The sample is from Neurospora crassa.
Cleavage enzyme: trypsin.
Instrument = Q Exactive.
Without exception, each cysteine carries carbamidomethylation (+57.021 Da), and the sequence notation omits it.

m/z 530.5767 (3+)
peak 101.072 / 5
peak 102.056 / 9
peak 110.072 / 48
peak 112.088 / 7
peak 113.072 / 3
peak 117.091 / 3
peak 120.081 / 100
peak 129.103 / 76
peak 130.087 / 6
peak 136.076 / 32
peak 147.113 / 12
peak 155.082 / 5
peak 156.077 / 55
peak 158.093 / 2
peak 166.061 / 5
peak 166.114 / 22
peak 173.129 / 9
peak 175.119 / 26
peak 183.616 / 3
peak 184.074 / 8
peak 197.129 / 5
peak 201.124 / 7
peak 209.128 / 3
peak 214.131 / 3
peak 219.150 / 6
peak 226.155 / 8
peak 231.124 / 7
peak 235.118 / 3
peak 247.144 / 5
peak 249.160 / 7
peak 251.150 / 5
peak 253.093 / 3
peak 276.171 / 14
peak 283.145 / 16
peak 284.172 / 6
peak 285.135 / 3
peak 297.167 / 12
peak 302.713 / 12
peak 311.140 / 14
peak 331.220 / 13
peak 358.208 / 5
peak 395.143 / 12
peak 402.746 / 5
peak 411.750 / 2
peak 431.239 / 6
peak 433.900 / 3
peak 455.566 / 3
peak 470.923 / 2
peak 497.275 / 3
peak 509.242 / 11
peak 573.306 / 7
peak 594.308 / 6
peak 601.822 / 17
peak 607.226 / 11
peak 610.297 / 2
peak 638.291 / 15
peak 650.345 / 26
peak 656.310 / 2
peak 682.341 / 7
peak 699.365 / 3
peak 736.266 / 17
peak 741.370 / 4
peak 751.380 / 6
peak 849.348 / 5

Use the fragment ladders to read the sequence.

The 3+ precursor ion, m/z 530.5767, has neutral mass 1588.708 Da.

With water plus a proton (19.018) as the starting point, the y ladder from the C-terminus reads:
y1 156.077: +137.059 = H
y2 284.172: +128.095 = K
y3 431.239: +147.067 = F
y4 594.308: +163.069 = Y
y5 741.370: +147.062 = F
Intact peptide (MH+) less the final y ion: 848.35 = a gap of unknown composition

b ladder from the N-terminus, baseline proton = 1.007:
b2 214.131: +213.124 = a mass that would fit G + R, or N + V
b3 395.143: +181.012 = T(+79.97)
b5 607.226: +212.083 = a mass that would fit D + P
b6 736.266: +129.040 = E
b7 849.348: +113.082 = L/I

What the steps support is <213.124>T(+79.97)<212.083>ELFYFKH; they leave the rest open. L stands for leucine or isoleucine, which have the same mass.

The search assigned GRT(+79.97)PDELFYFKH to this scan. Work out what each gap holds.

GR accounts for the 213.124 gap (calc. 213.123).
PD accounts for the 212.083 gap (calc. 212.080).
The peptide's calculated mass is 1588.708 Da.

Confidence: firm
Assignments:
102.06 Imm-E
110.07 Imm-H
112.09 Imm-R-17
120.08 Imm-F
136.08 Imm-Y
156.08 y1
214.13 b2
276.17 FK internal
283.15 FY-28 internal
284.17 y2
297.17 b3-98
311.14 FY internal
395.14 b3
431.24 y3
509.24 b5-98
594.31 y4
607.23 b5
638.29 b6-98
736.27 b6
741.37 y5
751.38 b7-98
849.35 b7